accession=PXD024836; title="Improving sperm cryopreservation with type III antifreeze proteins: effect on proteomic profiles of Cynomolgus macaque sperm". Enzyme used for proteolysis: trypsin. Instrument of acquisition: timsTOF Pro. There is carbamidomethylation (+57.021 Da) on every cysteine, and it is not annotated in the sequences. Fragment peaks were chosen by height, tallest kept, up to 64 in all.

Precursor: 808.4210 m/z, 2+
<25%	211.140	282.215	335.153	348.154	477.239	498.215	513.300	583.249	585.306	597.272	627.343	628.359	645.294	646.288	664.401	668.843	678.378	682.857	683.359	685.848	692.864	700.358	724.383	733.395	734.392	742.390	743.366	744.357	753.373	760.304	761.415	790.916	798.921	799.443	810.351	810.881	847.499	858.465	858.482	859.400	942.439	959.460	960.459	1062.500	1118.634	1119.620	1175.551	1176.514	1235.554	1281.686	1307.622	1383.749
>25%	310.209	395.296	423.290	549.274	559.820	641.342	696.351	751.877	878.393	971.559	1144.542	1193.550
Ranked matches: {"LPVIPGSHAVFYTTN": "secure"}
Formula: C76H114N18O21 | Theoretical neutral mass: 1614.8406 Da | Precursor error: -8.1 ppm | Specificity: one end was not made by the enzyme | Order not fixed by the main ion series: P5-S7, H8-A9
Peak annotations: 335.15 = y3 | 498.22 = y4 | 645.29 = y5 | 744.36 = y6 | 1193.55 = y11 | 597.27 = y11++ | 751.88 = y14++ | 211.14 = b2 | 310.21 = b3 | 423.29 = b4 | 664.40 = b7 | 971.56 = b10 | 1118.63 = b11 | 559.82 = b11++ | 1281.69 = b12 | 641.34 = b12++ | 742.39 = b14++ | 1175.55 = y11-H2O | 1176.51 = y11-NH3 | 743.37 = y14-NH3++ | 682.86 = b13-H2O++ | 733.40 = b14-H2O++ | 282.22 = a3 | 395.30 = a4 | 549.27 = int. PGSHAV | 683.36 = b13-H2O++ M+1